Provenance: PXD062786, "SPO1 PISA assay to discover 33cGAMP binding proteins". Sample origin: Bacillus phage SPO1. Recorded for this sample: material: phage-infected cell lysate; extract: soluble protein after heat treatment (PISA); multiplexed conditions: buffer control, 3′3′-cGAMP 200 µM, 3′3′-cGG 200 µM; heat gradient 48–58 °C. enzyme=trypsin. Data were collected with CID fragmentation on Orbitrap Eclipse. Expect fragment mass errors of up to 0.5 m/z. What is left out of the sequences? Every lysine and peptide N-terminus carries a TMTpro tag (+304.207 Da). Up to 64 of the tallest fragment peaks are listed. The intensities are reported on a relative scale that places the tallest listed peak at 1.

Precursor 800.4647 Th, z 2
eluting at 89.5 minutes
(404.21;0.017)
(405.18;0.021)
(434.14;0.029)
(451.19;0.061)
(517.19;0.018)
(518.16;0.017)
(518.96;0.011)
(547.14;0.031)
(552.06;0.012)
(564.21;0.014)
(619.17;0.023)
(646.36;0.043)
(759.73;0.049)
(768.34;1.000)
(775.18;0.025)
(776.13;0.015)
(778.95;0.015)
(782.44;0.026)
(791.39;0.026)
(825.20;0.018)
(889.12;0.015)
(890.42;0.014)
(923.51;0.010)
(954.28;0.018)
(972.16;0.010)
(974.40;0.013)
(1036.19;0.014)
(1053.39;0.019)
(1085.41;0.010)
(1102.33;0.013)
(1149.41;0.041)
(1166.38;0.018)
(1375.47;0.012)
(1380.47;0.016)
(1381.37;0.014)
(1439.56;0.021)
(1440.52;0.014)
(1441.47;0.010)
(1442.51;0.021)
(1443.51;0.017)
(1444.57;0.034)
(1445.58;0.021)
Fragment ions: 451.19 y1 +K | 646.36 b3 +EIV | 775.18 b4 +E | 791.39 precursor-H2O²⁺ | 776.13 b4 isotope
First choice: EIVENM[Oxidation]IK
P(correct): 99%
Mods: oxidation on M6
Formula: C58[13C]14H124N12[15N]4O21S
Error: -3.1 ppm
Cleavages seen: 3 of 7
Order not fixed by the main ion series: E1-V3, N5-I7